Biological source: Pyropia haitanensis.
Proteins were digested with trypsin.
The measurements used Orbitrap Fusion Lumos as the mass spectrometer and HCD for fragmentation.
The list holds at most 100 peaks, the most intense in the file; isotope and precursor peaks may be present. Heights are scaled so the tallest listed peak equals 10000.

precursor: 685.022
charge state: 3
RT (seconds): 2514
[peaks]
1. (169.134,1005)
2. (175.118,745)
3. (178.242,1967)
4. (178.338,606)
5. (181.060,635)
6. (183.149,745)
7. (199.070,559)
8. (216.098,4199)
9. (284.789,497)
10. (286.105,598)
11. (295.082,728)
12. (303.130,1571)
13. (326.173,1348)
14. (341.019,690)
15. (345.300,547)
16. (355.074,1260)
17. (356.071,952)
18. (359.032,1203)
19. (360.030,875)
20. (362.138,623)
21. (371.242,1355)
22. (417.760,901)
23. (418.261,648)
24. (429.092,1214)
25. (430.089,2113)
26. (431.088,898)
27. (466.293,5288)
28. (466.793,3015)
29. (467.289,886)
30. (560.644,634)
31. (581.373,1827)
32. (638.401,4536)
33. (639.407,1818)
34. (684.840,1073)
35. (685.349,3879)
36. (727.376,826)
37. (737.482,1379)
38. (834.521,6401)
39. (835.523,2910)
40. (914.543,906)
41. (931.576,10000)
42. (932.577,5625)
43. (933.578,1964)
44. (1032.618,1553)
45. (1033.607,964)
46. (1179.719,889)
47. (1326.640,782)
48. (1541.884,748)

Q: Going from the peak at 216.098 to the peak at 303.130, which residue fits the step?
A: The distance between the peaks is 87.032, which fits the residue mass of serine (S), 87.032.

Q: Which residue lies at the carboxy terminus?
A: Arginine, written R.

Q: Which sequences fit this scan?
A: SQSPIDVM[+15.9949]M[+15.9949]TPPVGPLPVR (confidence 99%)

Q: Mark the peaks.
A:
175.12  y1
199.07  b2-NH3
216.10  b2
286.11  b3-NH3
303.13  b3
326.17  int. PID
362.14  int. DVM[+15.9949]
371.24  y3
417.76  y8++
418.26  y8++ isotope
466.29  y9++
466.79  y9++ isotope
581.37  y5
638.40  y6
639.41  y6 isotope
727.38  b7
737.48  y7
834.52  y8
835.52  y8 isotope
914.54  y9-NH3
931.58  y9
932.58  y9 isotope
933.58  y9 2nd isotope
1032.62  y10